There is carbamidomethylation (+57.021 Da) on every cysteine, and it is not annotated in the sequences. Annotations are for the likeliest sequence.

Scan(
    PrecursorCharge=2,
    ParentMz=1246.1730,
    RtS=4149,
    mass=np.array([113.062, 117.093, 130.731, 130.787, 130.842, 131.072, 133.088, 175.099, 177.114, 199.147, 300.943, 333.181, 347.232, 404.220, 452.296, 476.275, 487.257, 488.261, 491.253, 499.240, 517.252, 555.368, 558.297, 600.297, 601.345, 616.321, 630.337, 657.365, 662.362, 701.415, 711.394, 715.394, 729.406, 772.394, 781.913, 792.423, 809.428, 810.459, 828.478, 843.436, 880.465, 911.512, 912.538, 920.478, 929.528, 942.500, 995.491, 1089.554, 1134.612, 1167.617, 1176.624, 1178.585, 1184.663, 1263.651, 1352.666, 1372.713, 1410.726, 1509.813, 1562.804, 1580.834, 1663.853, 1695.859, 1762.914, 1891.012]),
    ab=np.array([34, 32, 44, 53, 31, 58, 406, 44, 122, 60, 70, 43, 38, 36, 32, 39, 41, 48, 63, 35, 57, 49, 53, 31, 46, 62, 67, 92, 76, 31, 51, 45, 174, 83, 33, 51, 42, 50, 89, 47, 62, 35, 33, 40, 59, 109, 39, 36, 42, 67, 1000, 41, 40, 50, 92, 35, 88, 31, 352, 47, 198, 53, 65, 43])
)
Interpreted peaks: 347.232 is y3 +SLK; 476.275 is y4 +E; 662.362 is y5 +W; 809.428 is y6 +F; 880.465 is y7 +A; 995.491 is y8 +D; 1352.666 is y12; 1562.804 is y14 +PI; 781.913 is y14(2+); 1663.853 is y15 +T; 1762.914 is y16 +V; 199.147 is b2 +VV; 601.345 is b6; 729.406 is b8 +GA; 828.478 is b9 +V; 929.528 is b10 +T; 452.296 is b5-18; 711.394 is b8-18; 810.459 is b9-18; 911.512 is b10-18; 701.415 is a8
Putative IDs:
* VVITGMGAVTPIGNSVDAFWESLK [90%]
Chemical formula: C113H179N27O34S; Calculated monoisotopic mass: 2490.2828 Da; Error: +19.5 ppm; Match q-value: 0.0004; Source protein: 3-oxoacyl-[acyl-carrier-protein] synthase 2 (fabF, A0A2R7ZZI3); Residues the ladder does not order: I3-M6, G7-A8, P11-I12, G13-V16, S22-K24

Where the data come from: Sample details: material: bacterial cells; medium: meat simulation medium; time: exponential growth phase. Enzymatic digestion was performed using trypsin. Recorded with HCD fragmentation (instrument: Q Exactive HF-X).